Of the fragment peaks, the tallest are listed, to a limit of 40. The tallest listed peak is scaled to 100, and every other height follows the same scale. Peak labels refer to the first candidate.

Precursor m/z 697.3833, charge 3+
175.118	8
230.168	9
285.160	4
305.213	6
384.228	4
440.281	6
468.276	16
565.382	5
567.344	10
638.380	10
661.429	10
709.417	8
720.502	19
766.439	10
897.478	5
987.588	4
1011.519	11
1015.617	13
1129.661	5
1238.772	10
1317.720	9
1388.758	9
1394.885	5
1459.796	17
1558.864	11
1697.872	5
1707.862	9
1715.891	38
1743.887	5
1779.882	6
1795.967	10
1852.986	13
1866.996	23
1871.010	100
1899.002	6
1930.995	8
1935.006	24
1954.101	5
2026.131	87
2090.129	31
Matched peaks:
y1 +R	175.118
y3 +LK[TMTpro]	720.502
b1 +[TMTpro]-Y	468.276
b2 +V	567.344
b3 +A	638.380
b4 +A	709.417
b5 +G	766.439
b6 +M	897.478
b7 +N	1011.519
y6-64	1015.617
y7-64	1129.661
y9-64	1317.720
y10-64	1388.758
y11-64	1459.796
y12-64	1558.864
b12-17	1899.002
a1	440.281
p	2090.129
tag ion	305.213
Peptide: [TMTpro]-YVAAGMNPM[Oxidation]DLK[TMTpro]R
ID confidence: 0.99
Close rivals: none
Modifications: a TMTpro tag on the N-terminus, oxidation on M9 and a TMTpro tag on K12
Formula: C79[13C]14H154N20[15N]4O25S2
Intensity explained: 35%
Precursor neutral mass: 2089.128 Da

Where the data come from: The digestion used trypsin. MS used: Orbitrap Exploris 480. Where isotope peaks gave a fragment's charge, it was converted to its singly charged m/z.